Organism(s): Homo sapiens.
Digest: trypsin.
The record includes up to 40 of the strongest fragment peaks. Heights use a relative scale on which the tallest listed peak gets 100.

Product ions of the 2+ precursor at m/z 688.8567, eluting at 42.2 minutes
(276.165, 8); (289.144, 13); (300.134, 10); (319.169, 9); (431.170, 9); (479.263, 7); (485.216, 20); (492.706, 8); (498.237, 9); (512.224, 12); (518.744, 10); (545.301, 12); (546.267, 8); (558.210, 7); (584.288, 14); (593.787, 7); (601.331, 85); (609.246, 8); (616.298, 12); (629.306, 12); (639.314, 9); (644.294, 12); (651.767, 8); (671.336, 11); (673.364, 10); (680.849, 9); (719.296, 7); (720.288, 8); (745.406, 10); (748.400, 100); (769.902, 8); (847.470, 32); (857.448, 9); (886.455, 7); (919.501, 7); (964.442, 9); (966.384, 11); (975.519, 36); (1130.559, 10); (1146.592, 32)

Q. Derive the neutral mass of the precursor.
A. It is 1375.699 Da, since (m/z − 1.00728) × 2 gives that value.

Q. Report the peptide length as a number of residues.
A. The peptide is 12 residues long.

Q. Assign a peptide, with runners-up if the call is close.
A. VMGNQVFPEVTR (prob. 99%)

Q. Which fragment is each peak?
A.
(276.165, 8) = y2; (289.144, 13) = ?; (300.134, 10) = ?; (319.169, 9) = ?; (431.170, 9) = int(MGNQ); (479.263, 7) = y8-H2O++; (485.216, 20) = ?; (492.706, 8) = ?; (498.237, 9) = ?; (512.224, 12) = b5-H2O; (518.744, 10) = ?; (545.301, 12) = ?; (546.267, 8) = ?; (558.210, 7) = ?; (584.288, 14) = ?; (593.787, 7) = ?; (601.331, 85) = y5; (609.246, 8) = ?; (616.298, 12) = ?; (629.306, 12) = b6; (639.314, 9) = y11++; (644.294, 12) = ?; (651.767, 8) = ?; (671.336, 11) = ?; (673.364, 10) = ?; (680.849, 9) = ?; (719.296, 7) = ?; (720.288, 8) = ?; (745.406, 10) = ?; (748.400, 100) = y6; (769.902, 8) = ?; (847.470, 32) = y7; (857.448, 9) = ?; (886.455, 7) = ?; (919.501, 7) = ?; (964.442, 9) = ?; (966.384, 11) = ?; (975.519, 36) = y8; (1130.559, 10) = ?; (1146.592, 32) = y10

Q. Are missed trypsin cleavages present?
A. No site was missed.

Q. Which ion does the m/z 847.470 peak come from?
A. The signal at m/z 847.470 corresponds to y7, namely the last 7 residues (VFPEVTR), charge 1+.